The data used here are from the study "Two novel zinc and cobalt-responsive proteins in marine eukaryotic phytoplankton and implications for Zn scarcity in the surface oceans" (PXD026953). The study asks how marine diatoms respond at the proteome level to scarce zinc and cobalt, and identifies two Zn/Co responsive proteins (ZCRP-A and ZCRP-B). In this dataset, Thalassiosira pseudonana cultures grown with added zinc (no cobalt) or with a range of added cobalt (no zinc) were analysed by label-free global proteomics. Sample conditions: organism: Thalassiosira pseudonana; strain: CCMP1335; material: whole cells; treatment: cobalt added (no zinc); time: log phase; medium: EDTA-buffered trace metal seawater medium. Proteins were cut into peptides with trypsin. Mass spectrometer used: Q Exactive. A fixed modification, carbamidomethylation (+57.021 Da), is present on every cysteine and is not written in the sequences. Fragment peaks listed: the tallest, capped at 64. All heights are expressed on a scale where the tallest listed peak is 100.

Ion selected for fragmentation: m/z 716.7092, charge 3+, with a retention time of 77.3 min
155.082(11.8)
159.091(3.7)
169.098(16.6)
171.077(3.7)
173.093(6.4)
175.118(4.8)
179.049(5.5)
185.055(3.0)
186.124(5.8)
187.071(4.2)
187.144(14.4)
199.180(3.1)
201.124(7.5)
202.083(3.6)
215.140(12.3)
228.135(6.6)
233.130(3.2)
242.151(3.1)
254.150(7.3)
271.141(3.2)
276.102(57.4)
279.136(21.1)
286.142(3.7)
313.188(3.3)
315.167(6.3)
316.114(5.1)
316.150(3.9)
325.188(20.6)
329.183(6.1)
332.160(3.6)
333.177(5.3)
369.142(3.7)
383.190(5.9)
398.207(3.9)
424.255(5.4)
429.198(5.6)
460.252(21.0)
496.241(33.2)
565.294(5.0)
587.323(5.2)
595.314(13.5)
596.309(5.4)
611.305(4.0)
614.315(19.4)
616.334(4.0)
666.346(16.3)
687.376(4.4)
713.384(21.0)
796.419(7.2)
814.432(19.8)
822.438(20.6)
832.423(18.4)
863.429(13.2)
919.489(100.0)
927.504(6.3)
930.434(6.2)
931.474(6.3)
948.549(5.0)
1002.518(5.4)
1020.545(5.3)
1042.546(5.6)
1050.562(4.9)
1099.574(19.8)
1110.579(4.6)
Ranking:
1. GKEDALVTLNSTPGVAVYGEK: very high
Calculated mass: 2147.1110 Da; Error: -2.4 ppm; Share of listed intensity explained: 66%; Bond coverage: 13 of 20; Precursor neutral mass: 2147.106 Da; Residues the ladder does not order: G1-K2, D4-L6, N10-S11, G14-V15, G19-K21
Annotation: {"internal PG": 155.082, "b2-NH3": 169.098, "b2": 186.124, "internal DA": 187.071, "internal TL-CO": 187.144, "internal VT": 201.124, "internal NS": 202.083, "internal TL": 215.140, "internal LN": 228.135, "internal PGV": 254.150, "internal STP": 286.142, "b3": 315.167, "internal EDA": 316.114, "y3-NH3": 316.150, "internal PGVA": 325.188, "internal TLN": 329.183, "y3": 333.177, "internal PGVAV": 424.255, "internal EDAL": 429.198, "y9(2+)": 460.252, "y4": 496.241, "internal PGVAVY": 587.323, "y5": 595.314, "b6-H2O": 596.309, "y12(2+)": 611.305, "b6": 614.315, "y6": 666.346, "b7": 713.384, "b8-H2O": 796.419, "b8": 814.432, "y8": 822.438, "y9": 919.489, "y10-H2O": 1002.518, "y10": 1020.545, "b11-H2O": 1110.579}